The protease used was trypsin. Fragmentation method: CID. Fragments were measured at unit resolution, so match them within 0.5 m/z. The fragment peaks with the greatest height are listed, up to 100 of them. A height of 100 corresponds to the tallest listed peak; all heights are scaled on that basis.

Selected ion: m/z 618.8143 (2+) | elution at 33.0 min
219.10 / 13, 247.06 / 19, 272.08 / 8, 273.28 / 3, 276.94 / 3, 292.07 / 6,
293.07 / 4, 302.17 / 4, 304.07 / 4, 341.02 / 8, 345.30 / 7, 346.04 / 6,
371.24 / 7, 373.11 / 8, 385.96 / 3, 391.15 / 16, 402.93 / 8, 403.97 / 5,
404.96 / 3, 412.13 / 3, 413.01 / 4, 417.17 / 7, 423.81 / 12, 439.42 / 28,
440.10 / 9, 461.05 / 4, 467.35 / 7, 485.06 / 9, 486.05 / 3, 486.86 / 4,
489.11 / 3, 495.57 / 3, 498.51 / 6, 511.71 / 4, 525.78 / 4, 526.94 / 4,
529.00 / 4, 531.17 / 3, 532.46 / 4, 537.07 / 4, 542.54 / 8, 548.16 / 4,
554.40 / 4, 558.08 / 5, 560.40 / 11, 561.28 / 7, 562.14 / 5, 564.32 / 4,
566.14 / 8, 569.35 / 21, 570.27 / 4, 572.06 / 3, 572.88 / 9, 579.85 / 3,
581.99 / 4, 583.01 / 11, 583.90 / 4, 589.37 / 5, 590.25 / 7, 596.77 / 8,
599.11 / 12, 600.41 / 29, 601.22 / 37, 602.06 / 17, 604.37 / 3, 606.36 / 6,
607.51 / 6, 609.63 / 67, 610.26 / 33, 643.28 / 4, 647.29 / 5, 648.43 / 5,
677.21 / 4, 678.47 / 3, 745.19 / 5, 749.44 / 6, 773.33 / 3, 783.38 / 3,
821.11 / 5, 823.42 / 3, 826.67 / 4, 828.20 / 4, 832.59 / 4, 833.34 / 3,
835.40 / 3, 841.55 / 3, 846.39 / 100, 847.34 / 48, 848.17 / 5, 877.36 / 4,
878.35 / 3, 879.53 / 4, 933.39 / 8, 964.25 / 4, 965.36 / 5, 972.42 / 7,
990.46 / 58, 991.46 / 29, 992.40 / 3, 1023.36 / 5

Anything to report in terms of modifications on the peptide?
The answer is no.

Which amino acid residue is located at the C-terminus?
Arginine (R)

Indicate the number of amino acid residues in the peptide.
It has 12 residues.

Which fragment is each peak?
a2: 219.10
b2: 247.06
b3: 304.07
b4-H2O: 373.11
b4: 391.15
y8 2+: 423.81
y11-H2O 2+: 560.40
y11 2+: 569.35
precursor-H2O 2+: 609.63
y7: 749.44
y8: 846.39
y8 isotope: 847.34
y9: 933.39
y10-H2O: 972.42
y10: 990.46
b10: 991.46
b10 isotope: 992.40

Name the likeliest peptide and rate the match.
VFGSPTSSEVAR
Reliability: confident, 99%

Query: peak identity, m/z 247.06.
Identity of m/z 247.06: b2 - the first 2 residues (VF), charge 1+.

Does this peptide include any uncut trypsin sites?
No site was missed.

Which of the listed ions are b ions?
b2, b3, b4 and b10.